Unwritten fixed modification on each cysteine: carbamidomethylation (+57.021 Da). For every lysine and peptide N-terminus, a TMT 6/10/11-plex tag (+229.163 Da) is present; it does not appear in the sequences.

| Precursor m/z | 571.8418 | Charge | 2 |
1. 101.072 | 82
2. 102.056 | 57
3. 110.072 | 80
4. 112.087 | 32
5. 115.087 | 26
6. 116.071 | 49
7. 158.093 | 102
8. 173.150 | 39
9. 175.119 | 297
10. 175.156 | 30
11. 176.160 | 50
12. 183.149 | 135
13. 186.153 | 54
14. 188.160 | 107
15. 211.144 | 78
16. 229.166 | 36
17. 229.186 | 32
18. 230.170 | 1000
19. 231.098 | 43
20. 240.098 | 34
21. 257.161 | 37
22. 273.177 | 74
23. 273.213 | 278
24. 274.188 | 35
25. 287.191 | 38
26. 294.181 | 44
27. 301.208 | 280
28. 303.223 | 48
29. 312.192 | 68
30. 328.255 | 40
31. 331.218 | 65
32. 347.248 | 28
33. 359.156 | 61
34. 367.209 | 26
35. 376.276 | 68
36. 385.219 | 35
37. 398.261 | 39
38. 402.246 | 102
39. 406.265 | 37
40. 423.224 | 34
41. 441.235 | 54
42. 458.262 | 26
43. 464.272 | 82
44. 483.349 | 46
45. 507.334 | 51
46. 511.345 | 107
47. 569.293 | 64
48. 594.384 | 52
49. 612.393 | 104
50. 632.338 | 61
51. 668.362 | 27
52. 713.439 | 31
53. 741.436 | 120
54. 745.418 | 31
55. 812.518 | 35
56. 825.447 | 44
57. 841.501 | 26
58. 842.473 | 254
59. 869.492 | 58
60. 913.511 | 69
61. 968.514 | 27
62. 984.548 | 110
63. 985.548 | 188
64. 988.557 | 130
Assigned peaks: {"y1": 175.119, "y2": 274.188, "y3": 402.246, "y5": 632.338, "y6": 745.418, "y7": 842.473, "b1": 301.208, "b2": 398.261, "b3": 511.345, "b4": 612.393, "b5": 741.436, "b6": 869.492, "y1-NH3": 158.093, "y2-NH3": 257.161, "y3-NH3": 385.219, "y7-NH3": 825.447, "b4-H2O": 594.384, "a1": 273.213, "a3": 483.349, "a5": 713.439, "a6": 841.501, "int PIT-H2O": 294.181, "int PIT": 312.192, "int TEQ": 359.156, "int PITE": 441.235, "int PITEQ": 569.293, "int PITEQV": 668.362, "immonium Q": 101.072, "immonium E": 102.056, "immonium R-NH3": 112.087, "intact tag": 230.170}
Suggested sequence: APITEQVR, firm
Mods: only the fixed ones | Calculated mass: 1141.6658 Da | Mass error: +2.8 ppm | Share of listed intensity explained: 65% | Cleavages seen: 7 of 7 | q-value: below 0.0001

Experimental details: Sample from Mus musculus. Sample conditions: material: skeletal muscle. Proteolysis was carried out with trypsin. Spectra were acquired on Q Exactive HF.